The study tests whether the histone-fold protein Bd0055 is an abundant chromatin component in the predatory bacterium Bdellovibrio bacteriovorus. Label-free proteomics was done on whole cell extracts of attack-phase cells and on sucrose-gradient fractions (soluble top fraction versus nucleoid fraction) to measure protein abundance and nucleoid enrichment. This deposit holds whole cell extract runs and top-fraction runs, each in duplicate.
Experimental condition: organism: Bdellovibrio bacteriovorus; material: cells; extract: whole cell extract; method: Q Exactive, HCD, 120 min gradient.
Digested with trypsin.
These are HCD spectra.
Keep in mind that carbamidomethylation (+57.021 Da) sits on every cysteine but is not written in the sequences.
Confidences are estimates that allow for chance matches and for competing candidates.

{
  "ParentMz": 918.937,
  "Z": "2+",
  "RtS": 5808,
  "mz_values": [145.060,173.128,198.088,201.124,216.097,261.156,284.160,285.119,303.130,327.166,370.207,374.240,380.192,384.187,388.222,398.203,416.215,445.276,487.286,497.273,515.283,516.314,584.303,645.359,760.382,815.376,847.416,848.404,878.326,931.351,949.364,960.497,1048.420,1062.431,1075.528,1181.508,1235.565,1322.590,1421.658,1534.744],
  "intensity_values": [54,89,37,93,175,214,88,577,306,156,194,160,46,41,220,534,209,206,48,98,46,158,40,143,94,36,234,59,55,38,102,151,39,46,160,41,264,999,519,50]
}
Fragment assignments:
y2 +NK	261.156
y3 +L	374.240
y4 +A	445.276
y5 +A	516.314
y6 +E	645.359
y7 +D	760.382
y8 +S	847.416
y9 +L	960.497
y10 +D	1075.528
y11 +C	1235.565
y12 +S	1322.590
y13 +V	1421.658
y14 +I	1534.744
b2 +SG	145.060
b3 +A	216.097
b4 +S	303.130
b5 +I	416.215
b6 +V	515.283
b3-H2O	198.088
b4-H2O	285.119
b5-H2O	398.203
b6-H2O	497.273
b7-H2O	584.303
a5	388.222
a6	487.286
SI-CO internal	173.128
SI internal	201.124
AALN internal	370.207
Candidate sequences: {"SGASIVSCDLSDEAALNK": "very strong, 99%"}
Modified residues: only the fixed ones; Calculated monoisotopic mass: 1835.8571 Da; Share of listed intensity explained: 89%; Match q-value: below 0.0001; Protein's organism: Bdellovibrio bacteriovorus